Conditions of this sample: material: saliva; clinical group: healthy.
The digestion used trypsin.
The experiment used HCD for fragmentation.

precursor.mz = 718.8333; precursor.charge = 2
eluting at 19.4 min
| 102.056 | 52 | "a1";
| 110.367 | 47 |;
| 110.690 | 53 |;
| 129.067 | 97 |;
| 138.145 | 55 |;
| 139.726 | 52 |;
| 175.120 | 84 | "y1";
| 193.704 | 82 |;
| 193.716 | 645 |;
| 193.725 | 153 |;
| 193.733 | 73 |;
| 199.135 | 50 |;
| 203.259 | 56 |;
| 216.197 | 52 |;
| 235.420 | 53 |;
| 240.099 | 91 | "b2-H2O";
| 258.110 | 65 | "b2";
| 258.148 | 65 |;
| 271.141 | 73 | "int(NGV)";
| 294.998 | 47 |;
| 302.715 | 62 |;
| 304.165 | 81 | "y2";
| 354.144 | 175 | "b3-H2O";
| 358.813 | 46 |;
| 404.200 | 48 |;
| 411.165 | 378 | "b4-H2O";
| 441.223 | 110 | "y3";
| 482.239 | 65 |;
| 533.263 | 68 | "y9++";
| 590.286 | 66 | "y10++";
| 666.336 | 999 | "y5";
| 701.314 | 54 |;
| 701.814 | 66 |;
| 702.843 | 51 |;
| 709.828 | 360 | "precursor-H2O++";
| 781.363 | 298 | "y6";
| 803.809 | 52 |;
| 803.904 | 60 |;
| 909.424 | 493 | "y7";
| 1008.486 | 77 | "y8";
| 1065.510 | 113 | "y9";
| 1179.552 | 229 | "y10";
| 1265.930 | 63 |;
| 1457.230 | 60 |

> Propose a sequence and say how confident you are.
EQNGVQDPQHER (very strong)

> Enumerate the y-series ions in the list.
y1, y2, y3, y5, y6, y7, y8, y9 and y10.

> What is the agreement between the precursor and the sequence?
Taking 718.8293 as the calculated m/z, the error equals +5.6 ppm.

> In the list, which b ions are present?
b2.

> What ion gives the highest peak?
Assignment for m/z 666.336: y5, i.e. the last 5 residues (PQHER), charge 1+.